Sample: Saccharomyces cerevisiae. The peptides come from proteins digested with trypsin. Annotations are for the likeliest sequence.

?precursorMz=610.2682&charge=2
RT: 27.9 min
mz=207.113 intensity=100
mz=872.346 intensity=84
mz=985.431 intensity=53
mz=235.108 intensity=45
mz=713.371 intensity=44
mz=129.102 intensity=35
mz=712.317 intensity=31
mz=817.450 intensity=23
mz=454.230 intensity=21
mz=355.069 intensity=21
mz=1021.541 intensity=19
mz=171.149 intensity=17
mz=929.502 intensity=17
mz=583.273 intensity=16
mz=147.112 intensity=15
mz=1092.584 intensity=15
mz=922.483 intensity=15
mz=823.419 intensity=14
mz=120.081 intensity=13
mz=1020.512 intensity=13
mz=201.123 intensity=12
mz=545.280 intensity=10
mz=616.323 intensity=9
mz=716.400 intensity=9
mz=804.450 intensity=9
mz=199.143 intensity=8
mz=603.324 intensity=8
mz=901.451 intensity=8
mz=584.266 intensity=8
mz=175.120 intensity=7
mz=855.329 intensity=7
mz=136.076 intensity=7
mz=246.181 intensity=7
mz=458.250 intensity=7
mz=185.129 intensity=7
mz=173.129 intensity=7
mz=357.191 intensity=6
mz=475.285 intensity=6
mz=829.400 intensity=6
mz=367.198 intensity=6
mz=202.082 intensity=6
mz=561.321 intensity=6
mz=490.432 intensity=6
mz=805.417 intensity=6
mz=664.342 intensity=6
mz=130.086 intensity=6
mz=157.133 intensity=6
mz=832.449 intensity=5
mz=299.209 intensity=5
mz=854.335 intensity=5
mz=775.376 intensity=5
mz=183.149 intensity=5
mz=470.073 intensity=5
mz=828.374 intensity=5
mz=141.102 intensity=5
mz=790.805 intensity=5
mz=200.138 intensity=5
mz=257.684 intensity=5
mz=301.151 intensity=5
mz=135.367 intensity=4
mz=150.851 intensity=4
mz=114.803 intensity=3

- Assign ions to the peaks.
  147.112 is y1+ +K, 367.198 is y3+ +GY, 454.230 is y4+ +S, 583.273 is y5+ +E, 712.317 is y6+ +E, 872.346 is y7+ +C[Carbamidomethyl], 985.431 is y8+ +I, 235.108 is b2+ +SF, 129.102 is y1-H2O+, 130.086 is y1-NH3+, 854.335 is y7-H2O+, 207.113 is a2+, 120.081 is Imm-F, 136.076 is Imm-Y

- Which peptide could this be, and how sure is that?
  SFIC[Carbamidomethyl]EESGYK
Match probability: 99%

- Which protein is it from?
  Urea amidolyase (DUR1,2, P32528), residues 593 to 602.